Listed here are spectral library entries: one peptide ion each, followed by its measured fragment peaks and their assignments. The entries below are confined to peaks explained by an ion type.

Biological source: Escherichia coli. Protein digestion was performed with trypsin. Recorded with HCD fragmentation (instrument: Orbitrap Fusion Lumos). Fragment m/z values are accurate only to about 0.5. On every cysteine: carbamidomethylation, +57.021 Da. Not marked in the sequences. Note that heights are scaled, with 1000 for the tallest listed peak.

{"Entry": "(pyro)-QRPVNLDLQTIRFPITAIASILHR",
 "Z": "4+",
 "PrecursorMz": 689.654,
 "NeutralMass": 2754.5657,
 "Mz": [120.35, 175.34, 183.35, 312.38, 425.45, 460.41, 538.52, 578.43, 625.47, 626.51, 696.55, 697.55, 709.65, 783.28, 806.50, 807.54, 809.61, 855.43, 880.53, 888.40, 938.81, 974.38, 1030.91],
 "height": [385, 267, 138, 277, 325, 140, 170, 142, 560, 276, 732, 310, 256, 452, 374, 181, 244, 197, 197, 378, 408, 1000, 164],
 "assignment": ["imm. F", "y1", "b3^2", "y2", "y3", "b8^2", "y4", "b5", "y5", "y5 M+1", "y6", "y6 M+1", "b12^2", "b13^2", "b7", "b7 M+1", "y7", "y15^2 or b23-H2O^3", "y8", "b15^2", "b16^2", "b17^2", "b18^2"]}
How sure: high